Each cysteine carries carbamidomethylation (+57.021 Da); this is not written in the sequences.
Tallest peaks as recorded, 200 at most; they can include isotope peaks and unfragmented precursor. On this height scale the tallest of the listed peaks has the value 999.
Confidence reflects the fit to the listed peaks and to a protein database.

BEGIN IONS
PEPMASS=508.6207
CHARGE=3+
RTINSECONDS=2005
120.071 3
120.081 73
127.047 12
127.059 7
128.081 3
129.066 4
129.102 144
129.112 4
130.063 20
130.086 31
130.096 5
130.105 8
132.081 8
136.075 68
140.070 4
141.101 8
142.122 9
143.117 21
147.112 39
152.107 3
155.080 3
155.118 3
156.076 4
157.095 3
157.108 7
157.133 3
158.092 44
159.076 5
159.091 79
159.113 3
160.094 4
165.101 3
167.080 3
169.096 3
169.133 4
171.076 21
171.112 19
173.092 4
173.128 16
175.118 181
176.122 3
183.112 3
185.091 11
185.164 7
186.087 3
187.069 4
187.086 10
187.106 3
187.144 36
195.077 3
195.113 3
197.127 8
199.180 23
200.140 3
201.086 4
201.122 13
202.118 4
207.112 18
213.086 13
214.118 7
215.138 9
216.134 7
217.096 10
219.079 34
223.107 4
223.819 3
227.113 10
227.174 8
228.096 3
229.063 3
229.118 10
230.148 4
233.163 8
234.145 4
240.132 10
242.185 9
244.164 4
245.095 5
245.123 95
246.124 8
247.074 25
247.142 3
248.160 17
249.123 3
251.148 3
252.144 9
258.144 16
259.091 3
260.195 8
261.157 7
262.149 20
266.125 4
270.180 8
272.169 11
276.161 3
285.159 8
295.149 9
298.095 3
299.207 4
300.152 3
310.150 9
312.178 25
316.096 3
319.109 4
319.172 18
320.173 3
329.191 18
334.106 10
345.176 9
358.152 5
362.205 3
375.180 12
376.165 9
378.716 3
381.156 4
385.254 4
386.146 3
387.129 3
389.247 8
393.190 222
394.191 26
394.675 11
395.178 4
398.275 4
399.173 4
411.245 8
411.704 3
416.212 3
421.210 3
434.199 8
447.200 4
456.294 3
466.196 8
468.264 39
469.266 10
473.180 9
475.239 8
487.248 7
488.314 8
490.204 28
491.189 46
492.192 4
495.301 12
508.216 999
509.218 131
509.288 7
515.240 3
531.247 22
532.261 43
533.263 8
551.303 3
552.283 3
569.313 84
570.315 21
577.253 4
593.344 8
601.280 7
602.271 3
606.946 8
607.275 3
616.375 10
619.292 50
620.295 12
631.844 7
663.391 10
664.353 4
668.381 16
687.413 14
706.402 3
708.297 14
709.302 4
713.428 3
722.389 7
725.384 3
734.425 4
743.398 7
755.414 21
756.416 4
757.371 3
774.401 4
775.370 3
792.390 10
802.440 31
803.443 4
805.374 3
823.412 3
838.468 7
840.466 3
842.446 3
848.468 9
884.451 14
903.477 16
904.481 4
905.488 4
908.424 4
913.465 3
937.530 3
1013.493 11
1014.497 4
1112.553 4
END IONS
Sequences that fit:
1. IKGIVEESVTGVHR (high, 99%)
Elemental formula: C66H114N20O21
Theoretical neutral mass: 1522.8467 Da
Mass error: -4.2 ppm
Intensity explained: 16%
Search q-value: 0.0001
From protein: Putative adenosylhomocysteinase 3 (Ahcyl2, Q68FL4)
Location: 331-344
Annotated peaks: 175.118 is y1, 312.178 is y2, 411.245 is y3, 468.264 is y4, 569.313 is y5, 285.159 is y5 2+, 668.381 is y6, 755.414 is y7, 884.451 is y8, 1013.493 is y9, 1112.553 is y10, 242.185 is b2, 299.207 is b3, 157.108 is y1-H2O, 158.092 is y1-NH3, 295.149 is y2-NH3, 551.303 is y5-H2O, 552.283 is y5-NH3, 141.101 is b3-H2O 2+, 838.468 is b8-H2O, 937.530 is b9-H2O, 240.132 is internal VTG-H2O, 258.144 is internal VTG, 270.180 is internal GIV, 345.176 is internal SVTG, 398.275 is internal KGIV, 129.112 is immonium R, 176.122 is y1 iso1, 469.266 is y4 iso1, 570.315 is y5 iso1, 756.416 is y7 iso1, 1014.497 is y9 iso1

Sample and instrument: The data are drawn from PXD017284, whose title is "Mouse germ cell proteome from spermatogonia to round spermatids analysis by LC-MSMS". organism=Mus musculus. Conditions of this sample: material: male germ cells; fraction: fraction 3. Protease: trypsin. Data were collected with HCD fragmentation on Q Exactive HF.